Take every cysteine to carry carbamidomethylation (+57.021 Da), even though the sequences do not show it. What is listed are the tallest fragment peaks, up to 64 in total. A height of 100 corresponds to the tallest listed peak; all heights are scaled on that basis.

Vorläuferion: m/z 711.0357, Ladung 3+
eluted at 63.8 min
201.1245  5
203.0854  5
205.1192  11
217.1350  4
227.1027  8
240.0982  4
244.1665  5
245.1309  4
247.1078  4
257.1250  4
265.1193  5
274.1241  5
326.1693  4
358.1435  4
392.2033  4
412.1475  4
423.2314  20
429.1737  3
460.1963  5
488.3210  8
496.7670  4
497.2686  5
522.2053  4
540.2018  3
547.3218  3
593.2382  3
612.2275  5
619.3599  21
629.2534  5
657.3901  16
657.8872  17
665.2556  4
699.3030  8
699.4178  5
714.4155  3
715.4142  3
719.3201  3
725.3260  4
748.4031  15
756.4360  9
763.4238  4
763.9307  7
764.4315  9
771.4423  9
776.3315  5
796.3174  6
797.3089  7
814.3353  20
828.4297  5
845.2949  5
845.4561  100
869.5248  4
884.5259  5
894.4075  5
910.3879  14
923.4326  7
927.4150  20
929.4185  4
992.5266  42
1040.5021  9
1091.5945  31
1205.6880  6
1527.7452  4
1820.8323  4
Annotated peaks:
ion	m/z
int(FP-CO)	217.1350
int(PE)	227.1027
b3-NH3+	240.0982
int(FP)	245.1309
b3+	257.1250
int(PEM)	358.1435
y7++	423.2314
int(QNAD)	429.1737
y4+	488.3210
y8++	496.7670
y8++ M+1	497.2686
y5+	619.3599
b7+	699.3030
y6+	748.4031
b8-H2O+	796.3174
b8-NH3+	797.3089
b8+	814.3353
y7-NH3+	828.4297
y7+	845.4561
b9-NH3+	910.3879
b9+	927.4150
y8+	992.5266
b10+	1040.5021
y9+	1091.5945
Suggested sequence: NAAEQNADIIVFPEMTLVR
Match confidence: near certain
Other contenders: none close
Mods: none
Calculated mass: 2130.0779 Da
Mass error: +3.4 ppm
Cleavages seen: 10 of 18
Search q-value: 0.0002
Protein: Vanin-like protein 2 isoform X1 (LOC113515228, A0ABM3MLP3)
Location: 55-73

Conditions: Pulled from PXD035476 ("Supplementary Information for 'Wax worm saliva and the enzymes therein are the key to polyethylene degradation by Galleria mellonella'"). Biological source: Galleria mellonella. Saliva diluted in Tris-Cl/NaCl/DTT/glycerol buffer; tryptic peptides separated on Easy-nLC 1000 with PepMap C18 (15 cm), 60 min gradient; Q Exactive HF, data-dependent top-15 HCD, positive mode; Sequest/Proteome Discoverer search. Experimental condition: material: saliva; time: larva; medium: beeswax. Proteins were proteolysed with trypsin. Run on Q Exactive HF.